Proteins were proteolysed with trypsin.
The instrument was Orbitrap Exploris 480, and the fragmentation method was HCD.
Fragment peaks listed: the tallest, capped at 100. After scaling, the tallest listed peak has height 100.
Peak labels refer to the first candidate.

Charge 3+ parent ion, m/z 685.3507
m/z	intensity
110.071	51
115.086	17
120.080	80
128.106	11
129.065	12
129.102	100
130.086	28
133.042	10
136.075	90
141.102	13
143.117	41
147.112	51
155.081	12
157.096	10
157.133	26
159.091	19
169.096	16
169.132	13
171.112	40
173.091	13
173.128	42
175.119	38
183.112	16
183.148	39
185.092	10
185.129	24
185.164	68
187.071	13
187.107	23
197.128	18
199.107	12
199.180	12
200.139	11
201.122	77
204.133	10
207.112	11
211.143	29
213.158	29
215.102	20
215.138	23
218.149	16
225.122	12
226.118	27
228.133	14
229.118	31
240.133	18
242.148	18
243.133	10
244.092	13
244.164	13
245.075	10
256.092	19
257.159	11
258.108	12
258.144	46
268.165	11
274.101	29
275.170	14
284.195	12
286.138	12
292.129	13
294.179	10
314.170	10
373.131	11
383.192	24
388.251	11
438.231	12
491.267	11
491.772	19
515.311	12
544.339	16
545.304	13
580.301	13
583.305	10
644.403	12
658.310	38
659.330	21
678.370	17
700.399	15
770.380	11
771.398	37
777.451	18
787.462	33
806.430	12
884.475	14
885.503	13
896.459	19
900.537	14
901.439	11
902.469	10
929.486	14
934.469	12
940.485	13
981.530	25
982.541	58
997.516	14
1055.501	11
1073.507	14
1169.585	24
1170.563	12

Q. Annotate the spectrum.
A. y1 at 147.112, y2 at 275.170, y3 at 438.231, y5 at 658.310, y6 at 771.398, y7 at 884.475, y8 at 981.530, y8++ at 491.267, b2 at 213.158, b6 at 770.380, b9 at 1073.507, b10 at 1170.563, y1-H2O at 129.102, y1-NH3 at 130.086, y2-H2O at 257.159, y2-NH3 at 258.144, b9-H2O at 1055.501, a2 at 185.164, internal LIG at 284.195, imm(H) at 110.071, imm(Y) at 136.075

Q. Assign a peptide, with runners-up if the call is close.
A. LVEYHQMTAPLIGYYQK
Certainty: high
Runners-up: none close